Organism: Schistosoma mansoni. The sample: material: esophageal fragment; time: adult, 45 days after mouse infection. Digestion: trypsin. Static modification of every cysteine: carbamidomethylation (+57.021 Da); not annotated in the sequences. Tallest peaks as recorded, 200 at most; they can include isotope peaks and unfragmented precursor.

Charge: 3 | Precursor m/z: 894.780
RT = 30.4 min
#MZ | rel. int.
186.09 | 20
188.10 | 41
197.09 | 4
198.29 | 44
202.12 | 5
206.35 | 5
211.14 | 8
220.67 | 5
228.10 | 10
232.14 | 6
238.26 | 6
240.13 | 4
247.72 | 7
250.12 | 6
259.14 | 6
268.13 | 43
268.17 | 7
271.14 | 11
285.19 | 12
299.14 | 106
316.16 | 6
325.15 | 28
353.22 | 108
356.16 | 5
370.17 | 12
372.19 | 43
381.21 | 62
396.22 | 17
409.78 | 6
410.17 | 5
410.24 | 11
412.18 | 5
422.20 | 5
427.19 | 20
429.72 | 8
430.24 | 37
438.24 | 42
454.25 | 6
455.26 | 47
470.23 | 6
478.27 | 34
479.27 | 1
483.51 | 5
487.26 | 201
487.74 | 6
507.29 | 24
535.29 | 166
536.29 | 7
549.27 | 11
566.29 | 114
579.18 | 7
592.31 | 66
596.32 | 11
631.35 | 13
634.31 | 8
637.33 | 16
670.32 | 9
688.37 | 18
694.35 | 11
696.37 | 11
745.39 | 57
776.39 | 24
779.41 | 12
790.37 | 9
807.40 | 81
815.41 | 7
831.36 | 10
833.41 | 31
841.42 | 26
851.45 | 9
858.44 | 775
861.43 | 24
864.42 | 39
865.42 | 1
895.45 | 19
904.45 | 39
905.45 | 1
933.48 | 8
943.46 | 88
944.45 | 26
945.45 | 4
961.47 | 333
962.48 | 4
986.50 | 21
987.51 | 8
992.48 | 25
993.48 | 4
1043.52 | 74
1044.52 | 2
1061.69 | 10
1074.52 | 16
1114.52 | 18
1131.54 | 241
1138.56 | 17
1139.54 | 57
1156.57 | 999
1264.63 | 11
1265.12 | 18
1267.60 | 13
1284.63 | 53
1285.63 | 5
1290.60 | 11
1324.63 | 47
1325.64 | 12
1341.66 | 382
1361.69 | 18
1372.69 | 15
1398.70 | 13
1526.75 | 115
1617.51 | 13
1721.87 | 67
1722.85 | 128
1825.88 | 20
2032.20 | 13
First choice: unidentified
Neutral mass: 2681.318 Da